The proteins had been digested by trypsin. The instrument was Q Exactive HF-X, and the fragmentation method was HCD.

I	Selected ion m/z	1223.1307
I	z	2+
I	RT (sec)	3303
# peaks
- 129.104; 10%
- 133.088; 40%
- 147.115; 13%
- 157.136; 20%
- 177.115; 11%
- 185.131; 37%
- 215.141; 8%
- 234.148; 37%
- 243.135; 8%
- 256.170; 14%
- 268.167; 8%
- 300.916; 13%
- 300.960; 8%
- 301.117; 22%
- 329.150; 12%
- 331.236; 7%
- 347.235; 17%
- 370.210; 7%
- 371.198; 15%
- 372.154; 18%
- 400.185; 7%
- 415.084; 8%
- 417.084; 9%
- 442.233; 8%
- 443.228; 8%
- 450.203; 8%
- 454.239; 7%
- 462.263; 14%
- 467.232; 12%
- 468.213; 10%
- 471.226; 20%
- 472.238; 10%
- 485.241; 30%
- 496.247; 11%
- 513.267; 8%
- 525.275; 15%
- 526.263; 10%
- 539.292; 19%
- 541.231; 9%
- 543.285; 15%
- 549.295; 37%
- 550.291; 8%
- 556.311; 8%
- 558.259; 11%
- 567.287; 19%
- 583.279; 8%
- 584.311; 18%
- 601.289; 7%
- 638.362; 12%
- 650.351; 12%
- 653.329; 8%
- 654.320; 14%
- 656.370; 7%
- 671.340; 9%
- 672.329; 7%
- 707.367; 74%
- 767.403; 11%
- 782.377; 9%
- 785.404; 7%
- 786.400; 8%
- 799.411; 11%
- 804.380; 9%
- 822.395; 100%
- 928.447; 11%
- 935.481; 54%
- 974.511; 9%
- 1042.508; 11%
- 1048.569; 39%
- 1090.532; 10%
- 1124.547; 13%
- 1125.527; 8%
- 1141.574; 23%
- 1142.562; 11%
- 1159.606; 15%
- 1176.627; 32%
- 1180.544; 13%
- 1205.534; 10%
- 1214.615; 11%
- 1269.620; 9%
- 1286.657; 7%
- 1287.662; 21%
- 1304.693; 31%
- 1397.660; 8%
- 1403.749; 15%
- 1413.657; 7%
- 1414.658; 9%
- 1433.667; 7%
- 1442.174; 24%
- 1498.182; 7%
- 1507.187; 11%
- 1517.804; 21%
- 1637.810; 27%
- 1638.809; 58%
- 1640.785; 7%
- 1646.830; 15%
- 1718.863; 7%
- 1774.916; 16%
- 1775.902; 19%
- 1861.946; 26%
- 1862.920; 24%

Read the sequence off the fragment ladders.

Precursor (2+) at m/z 1223.1307: neutral mass 2444.247 Da.

Reading from the C-terminal end, the y series starts at water plus a proton (19.018):
y1 147.115: +128.097 = K
y2 234.148: +87.033 = S
y3 347.235: +113.087 = L/I
y4 462.263: +115.028 = D
y5 549.295: +87.032 = S
y6 650.351: +101.056 = T
y7 707.367: +57.016 = G
y8 822.395: +115.028 = D
y9 935.481: +113.086 = L/I
y10 1048.569: +113.088 = L/I
y11 1176.627: +128.058 = Q
y12 1304.693: +128.066 = Q
y13 1403.749: +99.056 = V
y14 1517.804: +114.055 = N
y15 1646.830: +129.026 = E
Difference between MH+ and the last y ion: 798.42 = a stretch that the mass alone does not identify

b ladder, starting at 1.007 for a proton, read from the N-terminus:
b2 185.131: +184.124 = a mass that would fit A + L/I
b3 256.170: +71.039 = A
b4 370.210: +114.040 = N
b5 485.241: +115.031 = D
b6 584.311: +99.070 = V
b7 671.340: +87.029 = S
b ion 799.411: +128.071 = a mass that would fit Q, or A + G
b ion 928.447: +129.036 = E
b ion 1042.508: +114.061 = N
b ion 1141.574: +99.066 = V
b ion 1269.620: +128.046 = Q
b ion 1397.660: +128.040 = Q

These singly charged ions give only part of the sequence: <gap 184.124>ANDVS<gap 128.071>ENVQQLLDGTSDLSK. L stands for leucine or isoleucine, which have the same mass.

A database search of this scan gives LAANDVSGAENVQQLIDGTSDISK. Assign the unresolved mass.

184.124 Da is LA, whose residues add up to 184.121.
128.071 Da is GA, whose residues add up to 128.059.
The peptide's calculated mass is 2444.203 Da.

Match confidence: 0.99
Interpreted peaks: 147.12 (y1) | 234.15 (y2) | 347.24 (y3) | 462.26 (y4) | 549.30 (y5) | 650.35 (y6) | 707.37 (y7) | 822.40 (y8) | 935.48 (y9) | 1048.57 (y10) | 1176.63 (y11) | 1304.69 (y12) | 1403.75 (y13) | 1517.80 (y14) | 1646.83 (y15) | 1774.92 (y17) | 1861.95 (y18) | 185.13 (b2) | 256.17 (b3) | 370.21 (b4) | 485.24 (b5) | 584.31 (b6) | 671.34 (b7) | 799.41 (b9) | 928.45 (b10) | 1042.51 (b11) | 1141.57 (b12) | 1269.62 (b13) | 1397.66 (b14) | 129.10 (y1-H2O) | 804.38 (y8-H2O) | 1159.61 (y11-NH3) | 1286.66 (y12-H2O) | 1287.66 (y12-NH3) | 467.23 (b5-H2O) | 468.21 (b5-NH3) | 567.29 (b6-NH3) | 653.33 (b7-H2O) | 654.32 (b7-NH3) | 782.38 (b9-NH3) | 1124.55 (b12-NH3) | 157.14 (a2) | 1214.62 (precursor-NH3++) | 301.12 (int(AND)) | 329.15 (int(NDV)) | 372.15 (int(AAND)) | 400.19 (int(ANDV)) | 471.23 (int(ENVQ))